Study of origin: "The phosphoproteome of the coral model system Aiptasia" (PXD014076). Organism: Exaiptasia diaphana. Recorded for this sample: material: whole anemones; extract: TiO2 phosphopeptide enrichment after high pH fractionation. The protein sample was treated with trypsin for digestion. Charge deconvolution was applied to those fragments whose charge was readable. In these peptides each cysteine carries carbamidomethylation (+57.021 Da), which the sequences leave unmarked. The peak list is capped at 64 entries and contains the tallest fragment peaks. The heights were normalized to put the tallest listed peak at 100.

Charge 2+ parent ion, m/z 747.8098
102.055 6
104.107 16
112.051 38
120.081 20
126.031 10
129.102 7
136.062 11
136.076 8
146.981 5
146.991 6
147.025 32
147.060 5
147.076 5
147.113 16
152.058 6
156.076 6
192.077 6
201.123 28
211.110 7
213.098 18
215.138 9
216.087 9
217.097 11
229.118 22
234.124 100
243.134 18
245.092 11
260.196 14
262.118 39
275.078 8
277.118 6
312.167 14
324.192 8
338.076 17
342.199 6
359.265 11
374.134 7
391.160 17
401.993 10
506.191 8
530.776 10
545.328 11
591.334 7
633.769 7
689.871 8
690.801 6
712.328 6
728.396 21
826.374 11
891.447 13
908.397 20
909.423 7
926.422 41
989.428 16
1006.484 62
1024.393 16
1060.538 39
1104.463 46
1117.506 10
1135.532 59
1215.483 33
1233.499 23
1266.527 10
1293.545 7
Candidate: NFEDYNS[Phospho]GEVLK, very high
Modifications: phosphorylation on S7 | Formula: C62H92N15O26P | Error: -1.7 ppm | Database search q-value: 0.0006 | Species: Exaiptasia diaphana
Labelled peaks:
102.055  immonium E
120.081  immonium F
129.102  y1-H2O
136.076  immonium Y
147.113  y1
201.123  int. EV-CO
211.110  int. EV-H2O
229.118  int. EV
234.124  a2
245.092  b2-NH3
260.196  y2
262.118  b2
277.118  int. FE
324.192  int. EVL-H2O
342.199  int. EVL
359.265  y3
374.134  b3-NH3
391.160  b3
506.191  b4
545.328  y5
712.328  y6
728.396  y7-H3PO4
826.374  y7
989.428  y8
1006.484  y9-H3PO4
1104.463  y9
1135.532  y10-H3PO4
1215.483  y10-H2O
1233.499  y10